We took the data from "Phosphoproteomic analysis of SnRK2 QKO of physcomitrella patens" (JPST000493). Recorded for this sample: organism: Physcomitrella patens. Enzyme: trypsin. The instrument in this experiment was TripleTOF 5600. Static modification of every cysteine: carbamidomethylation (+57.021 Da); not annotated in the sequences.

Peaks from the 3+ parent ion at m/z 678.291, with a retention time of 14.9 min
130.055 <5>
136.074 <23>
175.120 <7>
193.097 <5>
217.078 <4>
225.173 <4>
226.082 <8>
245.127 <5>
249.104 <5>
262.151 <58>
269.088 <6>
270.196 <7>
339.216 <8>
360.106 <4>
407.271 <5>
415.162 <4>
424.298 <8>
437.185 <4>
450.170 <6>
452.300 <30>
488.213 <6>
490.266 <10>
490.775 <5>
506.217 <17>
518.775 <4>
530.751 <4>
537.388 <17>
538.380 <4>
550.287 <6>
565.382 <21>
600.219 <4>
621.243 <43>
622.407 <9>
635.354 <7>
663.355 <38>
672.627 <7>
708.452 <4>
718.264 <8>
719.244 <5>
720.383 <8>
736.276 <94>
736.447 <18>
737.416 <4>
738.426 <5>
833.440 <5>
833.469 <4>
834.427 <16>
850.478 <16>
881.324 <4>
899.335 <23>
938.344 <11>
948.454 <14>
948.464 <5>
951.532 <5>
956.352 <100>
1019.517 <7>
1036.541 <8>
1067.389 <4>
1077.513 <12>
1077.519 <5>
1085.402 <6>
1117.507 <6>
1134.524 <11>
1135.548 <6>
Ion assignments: y1 175.120, y2 262.151, y4 506.217, y5 621.243, y6 736.276, y7 899.335, y7^2 450.170, y8 956.352, y9 1085.402, y10^2 600.219, b2 270.196, b3 437.185, b5 663.355, b6 720.383, b7 834.427, b8 948.464, b9 1077.513, b10 1134.524, y2-NH3 245.127, y4-H2O 488.213, y6-H2O 718.264, y6-NH3 719.244, y7-H2O 881.324, y8-H2O 938.344, y9-H2O 1067.389, b3-H3PO4 339.216, b4-H3PO4 452.300, b5-H3PO4 565.382, b6-H3PO4 622.407, b7-H3PO4 736.447, b8-H3PO4 850.478, b9-H3PO4^2 490.266, b9-NH3^2 530.751, b10-H3PO4 1036.541, b10-NH3 1117.507, b10-H3PO4^2 518.775, parent-NH3^3 672.627, DDE internal 360.106, imm Y 136.074
ID: RIS(ph)LIGNNEGYDDEDSR
Confidence: very high
Theoretical neutral mass: 2031.8535 Da
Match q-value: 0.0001